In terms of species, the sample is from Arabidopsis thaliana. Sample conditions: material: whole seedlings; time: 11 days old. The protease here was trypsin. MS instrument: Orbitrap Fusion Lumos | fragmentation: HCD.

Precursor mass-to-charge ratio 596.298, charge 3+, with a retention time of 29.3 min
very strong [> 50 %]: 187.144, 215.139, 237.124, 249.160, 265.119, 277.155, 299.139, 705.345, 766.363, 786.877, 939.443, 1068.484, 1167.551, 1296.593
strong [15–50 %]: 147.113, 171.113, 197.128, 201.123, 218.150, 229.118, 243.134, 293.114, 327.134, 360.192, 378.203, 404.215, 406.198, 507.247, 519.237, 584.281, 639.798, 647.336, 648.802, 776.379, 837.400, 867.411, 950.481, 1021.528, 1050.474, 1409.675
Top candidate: ITYLEVEYEKDGEAK
ID confidence: 99%
Runners-up: none
Formula: C80H123N17O29; Monoisotopic mass: 1785.8673 Da; Matched intensity: 85%; Bond coverage: 13 of 14; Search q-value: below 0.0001; Residues whose order the peaks leave open: G12-E13
Marked peaks: 187.14 is a2 | 1068.48 is y9 | 249.16 is internal-YL-CO | 215.14 is b2 | 939.44 is y8 | 705.35 is y12^2+ | 265.12 is internal-TY | 786.88 is y13^2+ | 1167.55 is y10 | 237.12 is internal-TY-CO | 1296.59 is y11 | 277.16 is internal-YL | 218.15 is y2 | 648.80 is y11^2+ | 201.12 is y2-NH3 | 243.13 is internal-LE | 406.20 is internal-YLE | 837.40 is y14^2+ | 776.38 is y7 | 584.28 is y10^2+ | 404.22 is y4 | 647.34 is y6 | 639.80 is y11-H2O^2+ | 147.11 is y1 | 519.24 is y5 | 229.12 is internal-EV | 360.19 is b3-H2O | 378.20 is b3 | 197.13 is b2-H2O | 293.11 is internal-EY | 1050.47 is y9-H2O | 507.25 is internal-TYLE | 1409.68 is y12